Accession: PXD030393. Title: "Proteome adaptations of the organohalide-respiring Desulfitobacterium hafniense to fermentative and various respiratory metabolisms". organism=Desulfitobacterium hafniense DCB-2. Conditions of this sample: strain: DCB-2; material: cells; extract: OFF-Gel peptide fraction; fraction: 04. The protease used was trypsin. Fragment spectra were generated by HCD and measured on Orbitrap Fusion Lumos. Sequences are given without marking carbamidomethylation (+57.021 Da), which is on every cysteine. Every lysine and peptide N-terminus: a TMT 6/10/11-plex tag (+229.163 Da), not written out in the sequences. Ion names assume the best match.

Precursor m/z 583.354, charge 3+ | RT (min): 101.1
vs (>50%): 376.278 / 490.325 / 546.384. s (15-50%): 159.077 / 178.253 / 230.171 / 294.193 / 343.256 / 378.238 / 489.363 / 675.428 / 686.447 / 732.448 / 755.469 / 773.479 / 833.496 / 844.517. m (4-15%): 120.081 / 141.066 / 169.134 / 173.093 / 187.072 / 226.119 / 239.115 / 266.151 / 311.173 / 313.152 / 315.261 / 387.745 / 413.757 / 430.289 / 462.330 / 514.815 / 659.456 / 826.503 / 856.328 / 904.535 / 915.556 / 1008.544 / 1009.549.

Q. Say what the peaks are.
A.
490.325: b2
376.278: y1
546.384: y3
230.171: tag ion
732.448: y5
773.479: b5
755.469: b5-H2O
343.256: b1
686.447: b4
844.517: b6
489.363: y2
159.077: SA internal
833.496: y6
675.428: y4
315.261: a1
187.072: GE internal
915.556: b7
120.081: immonium F
462.330: a2
141.066: SA-H2O internal
826.503: b6-H2O
173.093: AT internal
904.535: y7

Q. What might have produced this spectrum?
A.
1. IFPVSAATGEGLK (almost certain, 99%)